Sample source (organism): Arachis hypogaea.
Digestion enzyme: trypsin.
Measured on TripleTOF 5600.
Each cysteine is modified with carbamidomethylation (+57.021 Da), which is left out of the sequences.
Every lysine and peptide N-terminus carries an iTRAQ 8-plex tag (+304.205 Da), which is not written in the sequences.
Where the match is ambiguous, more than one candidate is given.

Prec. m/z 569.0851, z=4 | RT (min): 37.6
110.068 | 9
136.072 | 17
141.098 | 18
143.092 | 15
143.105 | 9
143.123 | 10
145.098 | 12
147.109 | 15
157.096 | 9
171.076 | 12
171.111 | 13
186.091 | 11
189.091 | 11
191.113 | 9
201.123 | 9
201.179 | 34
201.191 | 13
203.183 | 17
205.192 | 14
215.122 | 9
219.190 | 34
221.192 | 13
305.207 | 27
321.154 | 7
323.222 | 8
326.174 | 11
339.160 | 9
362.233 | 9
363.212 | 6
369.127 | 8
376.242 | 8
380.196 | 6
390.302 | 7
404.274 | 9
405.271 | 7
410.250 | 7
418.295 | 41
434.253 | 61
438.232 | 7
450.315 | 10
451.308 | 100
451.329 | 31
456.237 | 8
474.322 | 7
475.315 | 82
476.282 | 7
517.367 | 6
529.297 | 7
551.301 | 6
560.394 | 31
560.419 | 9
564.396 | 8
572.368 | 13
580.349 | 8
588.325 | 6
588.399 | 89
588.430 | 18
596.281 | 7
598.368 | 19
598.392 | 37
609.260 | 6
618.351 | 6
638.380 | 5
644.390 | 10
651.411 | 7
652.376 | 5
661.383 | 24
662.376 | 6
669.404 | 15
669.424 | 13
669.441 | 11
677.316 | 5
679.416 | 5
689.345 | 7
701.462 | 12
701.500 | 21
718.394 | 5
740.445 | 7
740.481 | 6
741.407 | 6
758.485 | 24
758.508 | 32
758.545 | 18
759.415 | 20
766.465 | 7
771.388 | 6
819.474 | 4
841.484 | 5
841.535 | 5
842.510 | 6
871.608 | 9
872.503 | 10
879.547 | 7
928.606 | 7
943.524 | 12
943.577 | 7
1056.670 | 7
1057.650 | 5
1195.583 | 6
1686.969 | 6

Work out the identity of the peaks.
598.392 y2
669.424 y3
418.295 b1
475.315 b2
588.399 b3
701.500 b4
758.508 b5
871.608 b6
928.606 b7
1056.670 b8
651.411 y3-H2O
390.302 a1
560.419 a3

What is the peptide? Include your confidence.
IGLIGLGQSTSTTAAFK - 99%

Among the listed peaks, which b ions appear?
b1, b2, b3, b4, b5, b6, b7 and b8.

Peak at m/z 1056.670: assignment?
The identity of the m/z 1056.670 peak is b8: the first 8 residues (IGLIGLGQ), charge 1+.

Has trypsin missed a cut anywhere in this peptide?
No missed cleavages.